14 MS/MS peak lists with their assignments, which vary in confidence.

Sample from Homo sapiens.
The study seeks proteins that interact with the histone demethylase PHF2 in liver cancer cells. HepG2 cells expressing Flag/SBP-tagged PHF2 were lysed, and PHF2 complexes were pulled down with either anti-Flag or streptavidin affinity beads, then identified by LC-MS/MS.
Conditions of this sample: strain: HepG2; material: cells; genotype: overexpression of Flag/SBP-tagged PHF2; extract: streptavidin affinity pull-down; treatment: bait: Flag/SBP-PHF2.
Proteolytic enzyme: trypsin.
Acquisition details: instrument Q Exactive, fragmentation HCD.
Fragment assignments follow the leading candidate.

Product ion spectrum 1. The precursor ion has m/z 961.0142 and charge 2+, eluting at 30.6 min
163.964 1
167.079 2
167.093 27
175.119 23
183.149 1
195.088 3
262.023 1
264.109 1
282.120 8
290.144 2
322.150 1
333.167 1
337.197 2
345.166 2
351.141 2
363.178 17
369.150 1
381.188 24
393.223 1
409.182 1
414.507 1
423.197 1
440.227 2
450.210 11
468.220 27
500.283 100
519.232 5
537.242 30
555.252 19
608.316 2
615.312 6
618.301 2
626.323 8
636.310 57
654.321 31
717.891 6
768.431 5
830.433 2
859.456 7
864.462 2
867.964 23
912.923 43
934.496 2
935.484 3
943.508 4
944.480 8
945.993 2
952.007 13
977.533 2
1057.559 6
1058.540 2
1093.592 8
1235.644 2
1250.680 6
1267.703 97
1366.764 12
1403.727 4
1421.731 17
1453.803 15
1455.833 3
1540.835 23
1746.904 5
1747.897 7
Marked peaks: 500.28 -> y4; 1267.70 -> y11; 636.31 -> b6-H2O; 654.32 -> b6; 537.24 -> b5-H2O; 468.22 -> b4; 381.19 -> b3; 1540.84 -> y14; 175.12 -> y1; 867.96 -> y15++; 555.25 -> b5; 1421.73 -> b13; 363.18 -> b3-H2O; 1453.80 -> y13; 952.01 -> p-H2O++; 1366.76 -> y12; 450.21 -> b4-H2O; 944.48 -> y8; 282.12 -> H[+57.0215]S internal; 626.32 -> a6; 1747.90 -> b16 13C; 859.46 -> y15-NH3++; 1250.68 -> y11-NH3; 1057.56 -> y9; 615.31 -> y5; 1746.90 -> b16; 1403.73 -> b13-H2O; 830.43 -> y7; 440.23 -> a4; 351.14 -> H[+57.0215]SS-H2O internal; 977.53 -> b9; 290.14 -> y2; 864.46 -> b8; 369.15 -> H[+57.0215]SS internal; 264.11 -> H[+57.0215]S-H2O internal
Match: SVH[+57.0215]SSVPLLNSKDPIDR
Confidence: moderate

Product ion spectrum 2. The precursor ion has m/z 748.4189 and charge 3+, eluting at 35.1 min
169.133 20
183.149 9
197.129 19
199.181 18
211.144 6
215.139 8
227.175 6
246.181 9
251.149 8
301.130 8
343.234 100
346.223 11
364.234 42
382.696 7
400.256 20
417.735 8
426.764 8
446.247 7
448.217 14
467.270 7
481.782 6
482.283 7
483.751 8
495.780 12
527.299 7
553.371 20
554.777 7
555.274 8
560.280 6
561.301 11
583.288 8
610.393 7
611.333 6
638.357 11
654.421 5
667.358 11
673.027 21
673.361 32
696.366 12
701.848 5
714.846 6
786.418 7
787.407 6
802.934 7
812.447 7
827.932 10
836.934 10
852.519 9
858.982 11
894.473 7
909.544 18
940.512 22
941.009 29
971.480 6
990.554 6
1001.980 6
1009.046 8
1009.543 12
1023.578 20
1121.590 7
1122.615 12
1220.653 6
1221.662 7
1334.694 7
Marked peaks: 343.23 -> y3; 364.23 -> b3; 673.36 -> y18+++ 13C; 941.01 -> y17++ 13C; 940.51 -> y17++; 673.03 -> y18+++; 1023.58 -> y10; 169.13 -> PV-CO internal; 553.37 -> y5; 197.13 -> PV internal; 199.18 -> a2; 909.54 -> y9; 495.78 -> b8++; 1009.54 -> y18++ 13C; 696.37 -> b12++; 561.30 -> b9++; 346.22 -> b3-H2O; 858.98 -> y16++; 836.93 -> b15-H2O++; 246.18 -> y2; 183.15 -> PI-CO internal; 852.52 -> y8; 301.13 -> HY internal; 426.76 -> y8++; 251.15 -> LH internal; 1009.05 -> y18++; 1121.59 -> b9; 446.25 -> b7++; 1334.69 -> b11; 786.42 -> b14-H2O++; 527.30 -> b4; 894.47 -> b16++; 1221.66 -> b10 13C; 227.18 -> b2; 211.14 -> PI internal; 1220.65 -> b10; 990.55 -> b8; 654.42 -> y6
Match: LLHYLGH[+57.0215]VMVNGPTTPIPVK
Confidence: moderate

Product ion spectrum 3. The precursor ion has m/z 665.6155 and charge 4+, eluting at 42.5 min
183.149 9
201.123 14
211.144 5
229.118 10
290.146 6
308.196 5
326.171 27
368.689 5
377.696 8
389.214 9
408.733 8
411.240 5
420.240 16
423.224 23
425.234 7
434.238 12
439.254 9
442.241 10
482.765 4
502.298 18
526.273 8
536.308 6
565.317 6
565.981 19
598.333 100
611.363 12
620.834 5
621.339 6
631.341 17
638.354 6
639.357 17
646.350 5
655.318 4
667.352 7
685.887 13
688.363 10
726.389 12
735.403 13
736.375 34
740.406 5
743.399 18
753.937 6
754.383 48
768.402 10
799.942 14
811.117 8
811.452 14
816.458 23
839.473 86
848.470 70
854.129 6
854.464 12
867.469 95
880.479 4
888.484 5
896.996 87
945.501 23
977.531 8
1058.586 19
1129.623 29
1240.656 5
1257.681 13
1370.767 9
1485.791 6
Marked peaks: 598.33 -> y15+++; 867.47 -> b9; 897.00 -> y15++; 839.47 -> a9; 848.47 -> y14++; 754.38 -> b8; 736.38 -> b8-H2O; 1129.62 -> y9; 326.17 -> PLD internal; 945.50 -> y7; 816.46 -> y6; 423.22 -> PPLD internal; 1058.59 -> y8; 565.98 -> y14+++; 502.30 -> y4; 743.40 -> y12++; 631.34 -> y5; 639.36 -> a7; 811.45 -> y22+++ 13C; 799.94 -> y13++; 201.12 -> a2; 1257.68 -> y10; 685.89 -> y11++; 726.39 -> a8; 854.46 -> y23+++ 13C; 434.24 -> b9++; 442.24 -> b4; 229.12 -> b2; 1370.77 -> y11; 389.21 -> y3; 183.15 -> LP-CO internal; 439.25 -> PLDL internal; 377.70 -> b8++; 408.73 -> y6++; 811.12 -> y22+++; 667.35 -> b7; 425.23 -> b9-H2O++; 290.15 -> y2; 854.13 -> y23+++; 536.31 -> PPLDL internal; 1485.79 -> y12; 565.32 -> y9++; 638.35 -> PLDLQA internal; 621.34 -> y10-NH3++ 13C; 620.83 -> y10-NH3++; 308.20 -> LPP internal; 1240.66 -> y10-NH3; 211.14 -> LP internal; 368.69 -> b8-H2O++; 888.48 -> y15-NH3++; 482.77 -> b10++
Match: VEGRPGASLPPLDLQALEK[+57.0215]ELVDR
Confidence: low
Other possibilities: VEGRPGASLPPLDLQALEKE[+57.0215]LVDR (very low)

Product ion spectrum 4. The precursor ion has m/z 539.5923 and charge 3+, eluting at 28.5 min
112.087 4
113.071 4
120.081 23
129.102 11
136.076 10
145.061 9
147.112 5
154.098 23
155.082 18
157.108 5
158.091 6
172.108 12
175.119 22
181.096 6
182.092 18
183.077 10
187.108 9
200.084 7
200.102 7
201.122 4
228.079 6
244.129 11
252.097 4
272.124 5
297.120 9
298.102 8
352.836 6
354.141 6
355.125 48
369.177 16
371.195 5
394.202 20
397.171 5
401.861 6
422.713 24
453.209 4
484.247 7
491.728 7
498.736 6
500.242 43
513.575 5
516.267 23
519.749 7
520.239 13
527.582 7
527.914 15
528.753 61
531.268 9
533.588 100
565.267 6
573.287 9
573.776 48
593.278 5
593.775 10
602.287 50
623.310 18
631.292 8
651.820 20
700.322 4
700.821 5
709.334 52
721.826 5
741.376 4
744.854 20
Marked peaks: 533.59 -> p-H2O+++; 709.33 -> y11++; 573.78 -> y9++; 355.13 -> b3-NH3; 500.24 -> y8++; 516.27 -> y4; 120.08 -> F immonium; 175.12 -> y1; 744.85 -> y12++; 394.20 -> y6++; 182.09 -> b2-H2O; 623.31 -> y10++; 172.11 -> a2; 244.13 -> D[+57.0215]V-CO internal; 183.08 -> b2-NH3; 631.29 -> y5; 491.73 -> y8-NH3++; 200.10 -> b2; 354.14 -> b3-H2O; 158.09 -> y1-NH3; 565.27 -> y9-NH3++; 272.12 -> D[+57.0215]V internal; 700.82 -> y11-NH3++; 157.11 -> y1-H2O; 721.83 -> b12++; 453.21 -> b4-H2O; 112.09 -> R-NH3 immonium; 700.32 -> y11-H2O++
Match: QAD[+57.0215]VFPDRDHFGR
Confidence: low
Other possibilities: QADVFPD[+57.0215]RDHFGR (very low)

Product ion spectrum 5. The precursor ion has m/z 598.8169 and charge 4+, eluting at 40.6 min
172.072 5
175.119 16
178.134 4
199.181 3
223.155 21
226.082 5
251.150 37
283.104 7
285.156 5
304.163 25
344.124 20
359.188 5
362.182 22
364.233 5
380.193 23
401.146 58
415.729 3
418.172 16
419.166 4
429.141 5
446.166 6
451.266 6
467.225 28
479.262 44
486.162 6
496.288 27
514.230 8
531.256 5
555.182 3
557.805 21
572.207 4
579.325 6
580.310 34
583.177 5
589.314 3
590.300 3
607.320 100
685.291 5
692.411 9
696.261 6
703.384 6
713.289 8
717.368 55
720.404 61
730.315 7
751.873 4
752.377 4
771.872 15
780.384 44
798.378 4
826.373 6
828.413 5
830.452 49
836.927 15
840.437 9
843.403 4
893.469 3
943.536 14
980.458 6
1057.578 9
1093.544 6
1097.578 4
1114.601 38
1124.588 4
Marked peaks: 607.32 -> b5; 720.40 -> b6; 717.37 -> y5; 830.45 -> y6; 479.26 -> b4; 780.38 -> y13++; 1114.60 -> y9; 251.15 -> b2; 580.31 -> y4; 467.23 -> y3; 304.16 -> y2; 380.19 -> b3; 362.18 -> b3-H2O; 557.81 -> y9++; 223.16 -> a2; 175.12 -> y1; 771.87 -> y13-NH3++; 836.93 -> y14++; 943.54 -> y7; 692.41 -> a6; 1057.58 -> y8; 283.10 -> GD[-18.0106]Q internal; 579.33 -> a5; 451.27 -> a4; 703.38 -> b6-NH3; 446.17 -> GD[-18.0106]QY internal; 359.19 -> y5++; 828.41 -> y14-NH3++; 285.16 -> GNI internal; 226.08 -> D[-18.0106]Q internal; 172.07 -> GN internal; 364.23 -> ILH internal; 752.38 -> y12++ 13C; 751.87 -> y12++; 1097.58 -> b10-H2O; 589.31 -> b5-H2O; 893.47 -> y15++; 415.73 -> y6++
Match: HIEVQILGD[-18.0106]QYGNILHLYER
Confidence: high
Calculated mass: 2391.2335 Da
Residues the ladder does not order: H1-I2, D9-Y11

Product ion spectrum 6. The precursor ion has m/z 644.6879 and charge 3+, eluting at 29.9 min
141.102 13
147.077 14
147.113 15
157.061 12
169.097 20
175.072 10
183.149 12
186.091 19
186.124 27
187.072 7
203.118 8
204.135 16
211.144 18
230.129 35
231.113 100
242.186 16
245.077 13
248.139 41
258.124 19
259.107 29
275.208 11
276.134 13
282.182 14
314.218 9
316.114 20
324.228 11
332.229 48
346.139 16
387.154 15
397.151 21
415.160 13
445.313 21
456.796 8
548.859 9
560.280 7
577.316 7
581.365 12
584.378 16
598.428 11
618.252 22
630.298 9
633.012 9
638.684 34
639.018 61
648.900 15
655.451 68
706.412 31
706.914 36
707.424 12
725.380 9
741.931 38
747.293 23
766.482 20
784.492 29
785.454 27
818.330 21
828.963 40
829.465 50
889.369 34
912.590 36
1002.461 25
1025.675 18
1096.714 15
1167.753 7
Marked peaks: 655.45 -> y5; 639.02 -> p-NH3+++; 829.47 -> y15++ 13C; 332.23 -> y2; 248.14 -> a2; 828.96 -> y15++; 741.93 -> y13++; 706.91 -> y12++ 13C; 912.59 -> y7; 638.68 -> p-H2O+++; 889.37 -> b9-H2O; 706.41 -> y12++; 784.49 -> y6; 259.11 -> b2-NH3; 186.12 -> y1-H2O; 785.45 -> y14++; 1002.46 -> b10-H2O; 747.29 -> b7-H2O; 618.25 -> b6-H2O; 818.33 -> b8-H2O; 445.31 -> y3; 316.11 -> ADE internal; 766.48 -> y6-H2O; 258.12 -> b2-H2O; 211.14 -> PI internal; 1025.68 -> y8; 204.14 -> y1; 584.38 -> y10++; 346.14 -> b3-NH3; 242.19 -> LK internal; 387.15 -> ADEA internal; 648.90 -> y11++; 1096.71 -> y9; 147.08 -> SS-CO internal; 245.08 -> DE internal; 276.13 -> b2; 183.15 -> PI-CO internal; 157.06 -> SS-H2O internal; 324.23 -> PII internal; 175.07 -> SS internal; 630.30 -> b12-H2O++; 548.86 -> y9++; 314.22 -> y2-H2O; 456.80 -> y7++; 1167.75 -> y10; 187.07 -> AD internal
Match: QFSSADEAALKEPIIKK[+57.0215]
Confidence: low
Other possibilities: QFSSADEAALKEPIIK[+57.0215]K (very low)

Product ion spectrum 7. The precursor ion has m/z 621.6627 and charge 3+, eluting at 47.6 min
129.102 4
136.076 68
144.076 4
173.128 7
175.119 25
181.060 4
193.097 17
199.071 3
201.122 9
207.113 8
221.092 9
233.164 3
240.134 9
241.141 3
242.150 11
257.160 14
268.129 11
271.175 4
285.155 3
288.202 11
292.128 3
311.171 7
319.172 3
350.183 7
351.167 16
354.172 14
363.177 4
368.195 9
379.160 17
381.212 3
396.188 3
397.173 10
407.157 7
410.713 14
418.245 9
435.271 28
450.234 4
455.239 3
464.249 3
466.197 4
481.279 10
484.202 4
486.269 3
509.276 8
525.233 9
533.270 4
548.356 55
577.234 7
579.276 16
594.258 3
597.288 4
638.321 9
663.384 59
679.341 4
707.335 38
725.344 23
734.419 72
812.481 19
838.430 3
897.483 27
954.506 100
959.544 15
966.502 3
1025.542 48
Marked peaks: 954.51 -> y8; 734.42 -> y6; 136.08 -> Y immonium; 663.38 -> y5; 548.36 -> y4; 1025.54 -> y9; 707.34 -> b7-H2O; 435.27 -> y3; 897.48 -> y7; 175.12 -> y1; 725.34 -> b7; 193.10 -> GY-CO internal; 268.13 -> E[-18.0106]GV internal; 288.20 -> y2; 242.15 -> b2; 481.28 -> a5; 397.17 -> E[-18.0106]GVE internal; 201.12 -> SL internal; 418.25 -> y3-NH3; 638.32 -> b6; 221.09 -> GY internal; 509.28 -> b5; 407.16 -> GYAD internal; 173.13 -> SL-CO internal; 271.18 -> y2-NH3; 838.43 -> b8; 396.19 -> QE[-18.0106]GV internal; 292.13 -> AGY internal
Match: IQE[-18.0106]GVESLAGYADIFLR
Confidence: low
Other possibilities: IQEGVE[-18.0106]SLAGYADIFLR (very low); IQEGVES[-18.0106]LAGYADIFLR (very low)

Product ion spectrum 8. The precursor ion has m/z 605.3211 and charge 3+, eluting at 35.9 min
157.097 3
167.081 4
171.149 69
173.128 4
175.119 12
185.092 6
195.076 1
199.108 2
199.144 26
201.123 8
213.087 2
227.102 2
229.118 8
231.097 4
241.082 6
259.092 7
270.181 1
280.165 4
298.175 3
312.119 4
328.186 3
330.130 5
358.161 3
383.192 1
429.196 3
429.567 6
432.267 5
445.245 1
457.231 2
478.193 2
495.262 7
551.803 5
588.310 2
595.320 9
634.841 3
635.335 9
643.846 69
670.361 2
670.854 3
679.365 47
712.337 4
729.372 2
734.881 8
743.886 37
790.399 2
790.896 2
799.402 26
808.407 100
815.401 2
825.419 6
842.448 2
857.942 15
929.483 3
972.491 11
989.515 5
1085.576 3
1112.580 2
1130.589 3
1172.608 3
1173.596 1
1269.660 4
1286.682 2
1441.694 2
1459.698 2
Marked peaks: 808.41 -> y14++; 643.85 -> y11++; 171.15 -> a2; 679.37 -> y12++; 743.89 -> y13++; 199.14 -> b2; 799.40 -> y14-H2O++; 857.94 -> y15++; 175.12 -> y1; 595.32 -> y10++; 635.34 -> y11-NH3++; 201.12 -> SI internal; 229.12 -> VE internal; 734.88 -> y13-H2O++; 259.09 -> EE internal; 495.26 -> y8++; 185.09 -> PS internal; 241.08 -> EE-H2O internal; 551.80 -> y9++; 432.27 -> y3; 989.52 -> y8; 330.13 -> EEA internal; 280.17 -> PSI-H2O internal; 173.13 -> SI-CO internal; 1269.66 -> y11-NH3; 167.08 -> PS-H2O internal; 231.10 -> ET internal; 312.12 -> EEA-H2O internal; 670.85 -> y12-NH3++; 328.19 -> b3; 1172.61 -> y10-NH3; 429.20 -> VEEA internal; 358.16 -> VEE internal; 298.18 -> PSI internal; 634.84 -> y11-H2O++; 157.10 -> PS-CO internal; 1286.68 -> y11; 842.45 -> y7; 457.23 -> b4; 213.09 -> ET-H2O internal; 670.36 -> y12-H2O++; 445.25 -> PSIF internal
Match: VVEEAPSIFLD[-18.0106]AETRR
Confidence: moderate
Other possibilities: VVEEAPSIFLDAE[-18.0106]TRR (very low)

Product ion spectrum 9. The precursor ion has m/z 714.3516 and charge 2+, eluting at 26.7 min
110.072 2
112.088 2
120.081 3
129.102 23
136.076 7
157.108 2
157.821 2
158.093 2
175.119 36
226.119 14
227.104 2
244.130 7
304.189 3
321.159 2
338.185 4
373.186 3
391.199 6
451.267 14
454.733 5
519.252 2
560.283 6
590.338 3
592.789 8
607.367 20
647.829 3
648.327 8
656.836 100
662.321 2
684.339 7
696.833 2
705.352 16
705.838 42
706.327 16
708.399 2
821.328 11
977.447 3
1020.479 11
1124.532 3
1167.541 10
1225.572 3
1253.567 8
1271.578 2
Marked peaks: 656.84 -> y9++; 705.84 -> p-NH3++; 175.12 -> y1; 607.37 -> y4; 705.35 -> p-H2O++; 451.27 -> y3; 226.12 -> b2-H2O; 821.33 -> b6; 1020.48 -> y7-NH3; 1167.54 -> y8-NH3; 592.79 -> y8++; 1253.57 -> b9; 648.33 -> y9-NH3++; 136.08 -> Y immonium; 244.13 -> b2; 391.20 -> b3; 454.73 -> y6++; 338.19 -> y2; 977.45 -> b7; 590.34 -> y4-NH3; 647.83 -> y9-H2O++; 373.19 -> b3-H2O; 120.08 -> F immonium; 519.25 -> y7++; 158.09 -> y1-NH3; 157.11 -> y1-H2O; 112.09 -> R-NH3 immonium; 321.16 -> y2-NH3; 227.10 -> b2-NH3
Match: DKFEE[+57.0215]DRIYR
Confidence: low
Other possibilities: DKFEED[+57.0215]RIYR (very low)

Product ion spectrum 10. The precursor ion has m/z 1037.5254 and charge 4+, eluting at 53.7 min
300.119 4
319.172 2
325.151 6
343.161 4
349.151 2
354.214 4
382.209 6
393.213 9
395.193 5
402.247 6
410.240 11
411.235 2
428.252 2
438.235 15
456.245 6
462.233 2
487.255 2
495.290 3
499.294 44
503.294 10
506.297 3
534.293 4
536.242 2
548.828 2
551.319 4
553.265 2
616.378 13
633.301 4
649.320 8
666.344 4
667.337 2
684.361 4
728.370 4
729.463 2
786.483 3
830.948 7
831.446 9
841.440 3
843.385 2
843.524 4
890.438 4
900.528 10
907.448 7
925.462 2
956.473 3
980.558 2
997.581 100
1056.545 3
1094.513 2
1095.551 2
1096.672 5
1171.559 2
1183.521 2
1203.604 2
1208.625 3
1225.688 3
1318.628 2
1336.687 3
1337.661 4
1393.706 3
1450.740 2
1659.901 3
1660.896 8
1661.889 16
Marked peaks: nothing assigned
Match: no confident match

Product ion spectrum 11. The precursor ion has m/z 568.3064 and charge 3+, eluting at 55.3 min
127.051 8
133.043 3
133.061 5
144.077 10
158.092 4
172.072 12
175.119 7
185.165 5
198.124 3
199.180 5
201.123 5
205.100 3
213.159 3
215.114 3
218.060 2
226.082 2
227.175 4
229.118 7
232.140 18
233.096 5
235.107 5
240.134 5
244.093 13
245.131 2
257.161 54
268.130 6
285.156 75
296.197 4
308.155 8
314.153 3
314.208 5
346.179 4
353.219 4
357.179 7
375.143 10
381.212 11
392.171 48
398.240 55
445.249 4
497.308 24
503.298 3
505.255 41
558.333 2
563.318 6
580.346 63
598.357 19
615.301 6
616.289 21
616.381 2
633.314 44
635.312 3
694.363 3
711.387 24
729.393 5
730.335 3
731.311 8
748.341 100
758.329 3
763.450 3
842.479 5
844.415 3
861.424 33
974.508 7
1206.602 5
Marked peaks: 748.34 -> y6; 285.16 -> b2; 580.35 -> b5-H2O; 398.24 -> b3; 257.16 -> a2; 392.17 -> y3; 633.31 -> y5; 505.26 -> y4; 861.42 -> y7; 497.31 -> b4; 711.39 -> b6-H2O; 616.29 -> y5-NH3; 598.36 -> b5; 232.14 -> y2; 244.09 -> DQ internal; 172.07 -> b1; 381.21 -> b3-NH3; 144.08 -> a1; 375.14 -> y3-NH3; 731.31 -> y6-NH3; 175.12 -> y1; 974.51 -> y8; 357.18 -> IDQ internal; 229.12 -> ID internal; 268.13 -> b2-NH3; 314.21 -> LVT internal; 199.18 -> LL-CO internal; 233.10 -> TM internal; 201.12 -> VT internal; 729.39 -> b6; 185.17 -> LV-CO internal; 842.48 -> b7; 1206.60 -> y10; 296.20 -> LVT-H2O internal; 346.18 -> TML internal; 158.09 -> y1-NH3; 445.25 -> LVTM internal; 227.18 -> LL internal; 133.04 -> C(cam) immonium; 213.16 -> LV internal; 205.10 -> TM-CO internal; 215.11 -> y2-NH3; 730.34 -> y6-H2O; 218.06 -> C[+57.0215]G internal; 245.13 -> ML internal
Match: [+57.0215]-NLLVTMLIDQLC[+57.0215]GR
Confidence: high
Calculated mass: 1701.8906 Da
Residues the ladder does not order: none

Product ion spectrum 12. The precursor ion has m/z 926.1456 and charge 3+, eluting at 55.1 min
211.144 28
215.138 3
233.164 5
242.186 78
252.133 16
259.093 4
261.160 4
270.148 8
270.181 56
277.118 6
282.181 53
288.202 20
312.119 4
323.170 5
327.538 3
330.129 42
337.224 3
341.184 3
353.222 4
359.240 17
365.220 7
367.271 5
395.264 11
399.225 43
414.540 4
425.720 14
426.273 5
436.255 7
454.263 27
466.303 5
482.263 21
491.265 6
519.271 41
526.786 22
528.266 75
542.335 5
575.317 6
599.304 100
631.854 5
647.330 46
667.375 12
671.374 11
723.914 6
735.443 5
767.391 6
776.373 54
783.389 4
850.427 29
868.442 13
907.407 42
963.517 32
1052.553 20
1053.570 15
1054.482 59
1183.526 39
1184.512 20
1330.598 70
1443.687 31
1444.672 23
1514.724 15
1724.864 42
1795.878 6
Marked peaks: 599.30 -> b5; 242.19 -> a2; 528.27 -> b4; 1330.60 -> y10; 1054.48 -> y8; 270.18 -> b2; 776.37 -> y6; 282.18 -> IAP internal; 647.33 -> y5; 399.23 -> b3; 1724.86 -> y14; 330.13 -> EEA internal; 907.41 -> y7; 519.27 -> y4; 1183.53 -> y9; 963.52 -> b9-H2O; 1443.69 -> y11; 850.43 -> b8-H2O; 211.14 -> PL internal; 454.26 -> PATIA internal; 1052.55 -> b10; 288.20 -> y2; 359.24 -> y3; 1514.72 -> y12; 868.44 -> b8; 671.37 -> PLAIFE internal; 395.26 -> IAPL internal; 767.39 -> b7; 1795.88 -> y15; 277.12 -> FE internal; 233.16 -> IF-CO internal; 542.34 -> PLAIF internal; 312.12 -> EEA-H2O internal; 259.09 -> EE internal; 261.16 -> IF internal; 341.18 -> APAT internal; 215.14 -> TI internal
Match: [+57.0215]-IVEEAPATIAPLAIFEFMEQC[+57.0215]AIR
Confidence: moderate

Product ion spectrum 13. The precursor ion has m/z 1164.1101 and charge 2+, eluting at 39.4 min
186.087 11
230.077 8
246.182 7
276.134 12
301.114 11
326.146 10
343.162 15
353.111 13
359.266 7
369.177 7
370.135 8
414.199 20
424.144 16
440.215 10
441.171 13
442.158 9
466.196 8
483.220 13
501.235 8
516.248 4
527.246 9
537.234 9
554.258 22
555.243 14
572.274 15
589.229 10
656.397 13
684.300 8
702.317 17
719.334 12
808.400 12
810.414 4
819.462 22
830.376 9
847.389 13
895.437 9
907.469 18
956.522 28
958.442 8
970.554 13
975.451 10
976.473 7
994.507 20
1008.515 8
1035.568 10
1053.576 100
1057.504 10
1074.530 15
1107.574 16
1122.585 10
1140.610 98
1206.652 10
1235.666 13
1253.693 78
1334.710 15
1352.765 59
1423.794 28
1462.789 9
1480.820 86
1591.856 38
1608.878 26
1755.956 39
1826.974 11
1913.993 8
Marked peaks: 1053.58 -> y9; 1140.61 -> y10; 1480.82 -> y14; 1253.69 -> y11; 1352.77 -> y12; 1755.96 -> y16; 1591.86 -> y15-NH3; 956.52 -> y8; 1423.79 -> y13; 1608.88 -> y15; 819.46 -> y7; 554.26 -> b6-H2O; 414.20 -> b4; 702.32 -> b7-NH3; 1107.57 -> y21++; 343.16 -> b3; 1074.53 -> b11; 572.27 -> b6; 555.24 -> b6-NH3; 656.40 -> y6; 1235.67 -> y11-H2O; 483.22 -> b5-H2O; 847.39 -> b8; 276.13 -> FQ internal; 719.33 -> b7; 301.11 -> DNA internal; 186.09 -> NA internal; 1826.97 -> y17; 975.45 -> b10; 1035.57 -> y9-H2O; 1122.59 -> y10-H2O; 1057.50 -> b11-NH3; 830.38 -> b8-NH3; 1462.79 -> y14-H2O; 230.08 -> DN internal; 501.24 -> b5; 958.44 -> b10-NH3; 1913.99 -> y18; 359.27 -> y3; 976.47 -> b19-NH3++; 246.18 -> y2
Match: LDNASAFQGAVISPHYD[-18.0106]SLLVK
Confidence: moderate
Other possibilities: LDNASAFQGAVISPHYDS[-18.0106]LLVK (very low)

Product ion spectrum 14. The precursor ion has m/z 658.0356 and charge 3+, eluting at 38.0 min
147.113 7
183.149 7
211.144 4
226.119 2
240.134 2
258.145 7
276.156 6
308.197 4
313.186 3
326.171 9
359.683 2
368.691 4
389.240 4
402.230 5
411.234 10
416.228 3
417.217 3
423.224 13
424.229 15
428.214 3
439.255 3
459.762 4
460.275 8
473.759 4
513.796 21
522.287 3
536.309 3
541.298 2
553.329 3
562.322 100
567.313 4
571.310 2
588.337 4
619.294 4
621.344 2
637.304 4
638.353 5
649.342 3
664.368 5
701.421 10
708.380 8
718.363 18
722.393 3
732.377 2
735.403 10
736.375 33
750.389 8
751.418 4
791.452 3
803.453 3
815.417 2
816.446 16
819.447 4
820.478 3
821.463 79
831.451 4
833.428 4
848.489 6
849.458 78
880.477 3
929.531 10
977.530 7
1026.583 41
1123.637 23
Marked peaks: 562.32 -> y10++; 821.46 -> a9; 849.46 -> b9; 1026.58 -> y9; 736.38 -> b8; 1123.64 -> y10; 513.80 -> y9++; 718.36 -> b8-H2O; 816.45 -> y7; 424.23 -> b4; 423.22 -> PPLD internal; 929.53 -> y8; 701.42 -> y6; 326.17 -> PLD internal; 460.28 -> y4; 708.38 -> a8; 258.15 -> y2-H2O; 147.11 -> y1; 183.15 -> LP-CO internal; 276.16 -> y2; 664.37 -> PPLDLQ internal; 638.35 -> PLDLQA internal; 831.45 -> b9-H2O; 588.34 -> y5; 473.76 -> b10++; 389.24 -> y3; 308.20 -> LPP internal; 368.69 -> b8++; 211.14 -> LP internal; 567.31 -> PLDLQ internal; 649.34 -> b7; 428.21 -> DLQA internal; 536.31 -> PPLDL internal; 439.26 -> PLDL internal; 313.19 -> LQA internal; 522.29 -> b11++; 416.23 -> b9-H2O++; 226.12 -> PGA internal; 621.34 -> a7; 571.31 -> y5-NH3; 359.68 -> b8-H2O++; 240.13 -> a3
Match: VE[-18.0106]GRPGASLPPLDLQALEK
Confidence: high
Calculated mass: 1971.0789 Da
Residues the ladder does not order: V1-R4, P5-A7